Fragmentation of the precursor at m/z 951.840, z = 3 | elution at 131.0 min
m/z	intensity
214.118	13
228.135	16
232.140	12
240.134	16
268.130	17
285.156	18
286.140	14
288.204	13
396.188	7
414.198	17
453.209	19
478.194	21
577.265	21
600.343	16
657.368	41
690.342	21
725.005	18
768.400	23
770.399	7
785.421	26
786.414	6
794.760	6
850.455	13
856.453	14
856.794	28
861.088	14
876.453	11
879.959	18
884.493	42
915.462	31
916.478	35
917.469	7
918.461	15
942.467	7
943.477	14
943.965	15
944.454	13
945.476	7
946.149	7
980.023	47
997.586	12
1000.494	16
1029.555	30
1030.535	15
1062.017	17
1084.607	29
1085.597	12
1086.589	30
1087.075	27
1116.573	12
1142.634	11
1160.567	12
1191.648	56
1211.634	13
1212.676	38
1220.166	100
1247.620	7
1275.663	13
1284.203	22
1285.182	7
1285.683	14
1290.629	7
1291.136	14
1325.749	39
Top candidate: EGVQGPLNVSLSEEGKSQEQILEILR selected as M+1
Probability: 90%
Also possible: -
Modifications: none
Calculated mass: 2851.4927 Da
Matched intensity: 35%
From protein: Nucleoprotein TPR (TPR, P12270)
Position in protein: 1176-1201
Measured neutral mass: 2852.498 Da (M+1 peak)
Residues whose order the peaks leave open: E1-V3, P6-L7, S10-L11, S12-I24, L25-R26
Fragment ions: y(22)++ at 1220.166, y(21)++ at 1191.648, y(17)++ at 980.023, y(19)++ at 1086.589, y(18)++ at 1029.555, y(23)++ at 1284.203, b(5)-H2O at 453.209, int GVQ at 285.156, y(15)++ at 879.959, b(4) at 414.198, b(3)-H2O at 268.130, b(3) at 286.140, y(22)-NH3++ at 1211.634, y(23)-NH3++ at 1275.663, y(2) at 288.204, b(9)-H2O at 876.453, b(4)-H2O at 396.188

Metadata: Source species: Homo sapiens. Experimental condition: material: glioblastoma cell line cells. Fragmentation method: HCD.